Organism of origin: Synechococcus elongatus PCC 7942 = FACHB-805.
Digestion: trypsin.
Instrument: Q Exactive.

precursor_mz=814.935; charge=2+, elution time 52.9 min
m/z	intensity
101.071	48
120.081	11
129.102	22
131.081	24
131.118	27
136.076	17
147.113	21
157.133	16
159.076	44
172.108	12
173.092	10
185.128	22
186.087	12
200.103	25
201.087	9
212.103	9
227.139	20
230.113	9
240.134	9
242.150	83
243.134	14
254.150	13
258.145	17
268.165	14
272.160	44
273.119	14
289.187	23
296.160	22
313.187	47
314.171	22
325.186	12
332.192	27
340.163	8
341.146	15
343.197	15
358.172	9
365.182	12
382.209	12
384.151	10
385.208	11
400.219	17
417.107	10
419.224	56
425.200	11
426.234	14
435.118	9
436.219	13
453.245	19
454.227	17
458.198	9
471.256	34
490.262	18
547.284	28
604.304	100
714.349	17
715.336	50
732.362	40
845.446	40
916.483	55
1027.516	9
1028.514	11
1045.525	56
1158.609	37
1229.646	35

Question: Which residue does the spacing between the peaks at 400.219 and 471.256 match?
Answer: The residue mass of alanine (A) is 71.037, which matches the gap of 71.037.

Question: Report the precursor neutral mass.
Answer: Evaluating 2 × (m/z − 1.00728) gives 1627.855 Da.

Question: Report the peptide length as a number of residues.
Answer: Residues: 17.

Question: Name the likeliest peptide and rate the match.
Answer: SALQALEAIQGGASGQK
Chance of being right: 99%

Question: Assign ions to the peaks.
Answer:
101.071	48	immonium Q
120.081	11	unknown
129.102	22	y1-H2O
131.081	24	a2
131.118	27	unknown
136.076	17	unknown
147.113	21	y1
157.133	16	internal AL-CO
159.076	44	b2
172.108	12	internal QA-CO
173.092	10	internal EA-CO
185.128	22	internal AL
186.087	12	internal QG
200.103	25	internal QA
201.087	9	internal EA
212.103	9	unknown
227.139	20	unknown
230.113	9	unknown
240.134	9	unknown
242.150	83	internal LQ
243.134	14	internal LE
254.150	13	b3-H2O
258.145	17	y2-NH3
268.165	14	unknown
272.160	44	b3
273.119	14	internal SGQ
289.187	23	unknown
296.160	22	internal ALE-H2O
313.187	47	internal ALQ
314.171	22	internal ALE
325.186	12	unknown
332.192	27	y3
340.163	8	unknown
341.146	15	unknown
343.197	15	unknown
358.172	9	y8-NH3²⁺
365.182	12	unknown
382.209	12	b4-H2O
384.151	10	unknown
385.208	11	internal ALEA
400.219	17	b4
417.107	10	unknown
419.224	56	y4
425.200	11	unknown
426.234	14	unknown
435.118	9	unknown
436.219	13	unknown
453.245	19	b5-H2O
454.227	17	b5-NH3
458.198	9	unknown
471.256	34	b5
490.262	18	y5
547.284	28	y6
604.304	100	y7
714.349	17	y8-H2O
715.336	50	y8-NH3
732.362	40	y8
845.446	40	y9
916.483	55	y10
1027.516	9	y11-H2O
1028.514	11	y11-H2O 13C
1045.525	56	y11
1158.609	37	y12
1229.646	35	y13

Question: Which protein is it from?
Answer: Elongation factor Tu (tuf, P33171), residues 174 to 190.